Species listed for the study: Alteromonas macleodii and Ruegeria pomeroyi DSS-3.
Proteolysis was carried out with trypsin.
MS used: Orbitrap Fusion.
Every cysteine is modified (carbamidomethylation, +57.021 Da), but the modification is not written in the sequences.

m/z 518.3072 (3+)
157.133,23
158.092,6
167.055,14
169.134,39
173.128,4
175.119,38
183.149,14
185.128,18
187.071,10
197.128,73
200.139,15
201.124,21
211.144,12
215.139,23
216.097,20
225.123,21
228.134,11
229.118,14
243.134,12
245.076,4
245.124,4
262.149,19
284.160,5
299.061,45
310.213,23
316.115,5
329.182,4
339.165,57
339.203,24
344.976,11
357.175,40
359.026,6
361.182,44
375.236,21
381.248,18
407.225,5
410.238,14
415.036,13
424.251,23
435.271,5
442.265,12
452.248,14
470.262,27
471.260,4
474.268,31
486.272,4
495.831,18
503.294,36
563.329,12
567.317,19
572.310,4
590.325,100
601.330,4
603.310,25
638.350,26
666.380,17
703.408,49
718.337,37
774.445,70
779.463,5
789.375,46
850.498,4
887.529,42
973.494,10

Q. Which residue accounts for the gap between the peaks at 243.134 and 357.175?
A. With a residue mass of 114.043, asparagine (N) matches the gap of 114.041.

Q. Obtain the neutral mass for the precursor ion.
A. (m/z − 1.00728) × 3 = 1551.900 Da.

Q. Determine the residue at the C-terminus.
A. Arginine (R).

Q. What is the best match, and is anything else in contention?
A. ELNIPVIALSQLSR
Estimated confidence: high
Lower-ranked matches: none in contention

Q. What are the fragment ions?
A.
157.133 → int IA-CO
158.092 → y1-NH3
169.134 → int PV-CO
173.128 → int LS-CO
175.119 → y1
183.149 → int IP-CO
185.128 → int IA
197.128 → int PV
200.139 → int LN-CO
201.124 → int LS
211.144 → int IP
215.139 → a2
216.097 → int SQ
225.123 → b2-H2O
228.134 → int LN
243.134 → b2
245.124 → y2-NH3
262.149 → y2
310.213 → int IPV
329.182 → a3
339.165 → b3-H2O
357.175 → b3
375.236 → y3
381.248 → int PVIA
424.251 → int NIPV
442.265 → a4
452.248 → b4-H2O
470.262 → b4
486.272 → y4-NH3
503.294 → y4
567.317 → b5
572.310 → y5-H2O
590.325 → y5
666.380 → b6
703.408 → y6
774.445 → y7
779.463 → b7
850.498 → b8
887.529 → y8

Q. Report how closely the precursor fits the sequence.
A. A theoretical m/z of 518.3068 puts the error at +0.9 ppm.

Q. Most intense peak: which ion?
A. The ion y5 gives the peak at m/z 590.325; it corresponds to the last 5 residues (SQLSR), charge 1+.

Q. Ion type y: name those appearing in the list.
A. y1, y2, y3, y4, y5, y6, y7 and y8.

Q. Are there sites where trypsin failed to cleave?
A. Missed cleavages: none.